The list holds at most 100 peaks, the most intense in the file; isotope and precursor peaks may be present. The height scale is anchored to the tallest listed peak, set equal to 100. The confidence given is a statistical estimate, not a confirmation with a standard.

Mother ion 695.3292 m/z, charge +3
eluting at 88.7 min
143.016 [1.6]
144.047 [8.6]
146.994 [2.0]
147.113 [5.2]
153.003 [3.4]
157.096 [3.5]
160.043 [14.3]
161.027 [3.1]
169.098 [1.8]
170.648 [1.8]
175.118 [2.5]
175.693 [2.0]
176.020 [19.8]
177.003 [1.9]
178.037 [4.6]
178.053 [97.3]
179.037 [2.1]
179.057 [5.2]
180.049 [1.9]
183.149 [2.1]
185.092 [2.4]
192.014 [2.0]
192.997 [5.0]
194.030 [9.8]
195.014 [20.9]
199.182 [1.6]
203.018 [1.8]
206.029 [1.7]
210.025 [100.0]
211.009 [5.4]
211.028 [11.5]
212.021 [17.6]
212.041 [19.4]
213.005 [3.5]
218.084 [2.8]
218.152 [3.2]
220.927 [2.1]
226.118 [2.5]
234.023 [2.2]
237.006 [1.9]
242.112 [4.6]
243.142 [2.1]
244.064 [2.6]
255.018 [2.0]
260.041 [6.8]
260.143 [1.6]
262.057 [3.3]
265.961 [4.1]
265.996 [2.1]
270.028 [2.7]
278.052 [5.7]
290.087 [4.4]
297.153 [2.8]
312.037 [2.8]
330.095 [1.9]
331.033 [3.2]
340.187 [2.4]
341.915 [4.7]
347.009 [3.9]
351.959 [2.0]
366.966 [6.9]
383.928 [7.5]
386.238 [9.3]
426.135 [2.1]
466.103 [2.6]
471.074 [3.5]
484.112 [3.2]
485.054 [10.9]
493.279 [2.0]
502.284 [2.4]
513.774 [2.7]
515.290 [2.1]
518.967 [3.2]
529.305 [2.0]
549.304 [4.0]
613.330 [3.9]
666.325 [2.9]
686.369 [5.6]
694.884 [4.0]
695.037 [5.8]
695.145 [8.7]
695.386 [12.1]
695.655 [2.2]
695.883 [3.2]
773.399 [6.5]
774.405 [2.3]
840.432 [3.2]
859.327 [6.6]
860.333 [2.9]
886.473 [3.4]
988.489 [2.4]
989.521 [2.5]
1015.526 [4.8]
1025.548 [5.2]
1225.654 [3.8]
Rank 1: SPGMNNEEPIELSHYPAAK
Reliability: good, 90%
Modifications: none
Formula: C90H138N24O31S
Error: -1.1 ppm
Intensity explained: 12%
Matched peaks:
m/z 147.11: y_1
m/z 218.15: y_2
m/z 386.24: y_4
m/z 549.30: y_5
m/z 686.37: y_6
m/z 773.40: y_7
m/z 886.47: y_8
m/z 1015.53: y_9
m/z 1225.65: y_11
m/z 613.33: y_11^2
m/z 185.09: b_2
m/z 242.11: b_3
m/z 859.33: b_8
m/z 157.10: a_2
m/z 774.41: y_7 isotope
m/z 860.33: b_8 isotope

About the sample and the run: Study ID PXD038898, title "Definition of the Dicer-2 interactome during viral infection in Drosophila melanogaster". Sample species: Drosophila melanogaster. Conditions of this sample: material: whole adult flies; extract: anti-GFP immunoprecipitate. Digest: trypsin. Spectrometer: Q Exactive.